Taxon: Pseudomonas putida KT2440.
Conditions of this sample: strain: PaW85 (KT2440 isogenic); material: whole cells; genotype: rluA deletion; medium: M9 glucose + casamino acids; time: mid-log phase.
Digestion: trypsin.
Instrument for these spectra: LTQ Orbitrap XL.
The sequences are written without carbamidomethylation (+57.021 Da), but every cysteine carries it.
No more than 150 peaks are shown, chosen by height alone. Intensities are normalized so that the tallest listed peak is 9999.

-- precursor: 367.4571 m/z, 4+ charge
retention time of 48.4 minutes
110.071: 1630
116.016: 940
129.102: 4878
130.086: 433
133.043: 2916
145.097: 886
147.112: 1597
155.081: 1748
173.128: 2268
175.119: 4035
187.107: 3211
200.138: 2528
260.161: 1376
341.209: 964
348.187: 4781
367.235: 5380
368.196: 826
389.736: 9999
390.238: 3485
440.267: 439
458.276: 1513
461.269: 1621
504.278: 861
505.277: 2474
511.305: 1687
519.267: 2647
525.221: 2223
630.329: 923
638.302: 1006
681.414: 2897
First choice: KVMVCAPGLAHKR
Estimated confidence: 99%
Precursor error: -1.2 ppm; Matched intensity: 49%; Bond coverage: 6 of 12; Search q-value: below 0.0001; Protein: Arginine deiminase (arcA, Q88P52); Residues: 19-31; Stretches of unproven order: K1-V4, C5-A6, G8-L9, H11-K12
Marked peaks:
mz,ion
175.119,y1+
440.267,y3+
511.305,y4+
681.414,y6+
341.209,y6++
389.736,y7++
260.161,y7+++
505.277,y9++
458.276,b4+
155.081,int PG
110.071,imm H
133.043,imm C(cam)
390.238,y7++ isotope